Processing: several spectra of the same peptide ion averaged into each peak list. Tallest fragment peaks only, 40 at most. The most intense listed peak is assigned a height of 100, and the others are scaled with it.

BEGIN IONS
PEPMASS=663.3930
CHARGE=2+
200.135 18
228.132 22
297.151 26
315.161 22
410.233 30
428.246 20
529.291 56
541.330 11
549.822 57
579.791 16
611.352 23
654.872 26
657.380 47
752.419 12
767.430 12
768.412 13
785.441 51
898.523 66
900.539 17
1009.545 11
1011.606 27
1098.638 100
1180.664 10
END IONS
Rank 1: NISLLQKPDVAK (confidence 99%)
Modified residues: none | Calculated mass: 1324.7715 Da | Matched intensity: 89% | Cleavages seen: 7 of 11 | Residues the ladder does not order: N1-I2, P8-D9, V10-K12
Explained peaks: 529.29 y5, 657.38 y6, 785.44 y7, 898.52 y8, 1011.61 y9, 1098.64 y10, 549.82 y10 2+, 228.13 b2, 315.16 b3, 428.25 b4, 541.33 b5, 1009.55 b9, 767.43 y7-H2O, 768.41 y7-NH3, 297.15 b3-H2O, 410.23 b4-H2O, 200.14 a2, 654.87 parent-NH3 2+

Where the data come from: Source organism: Zea mays. Note that fragmentation was by CID.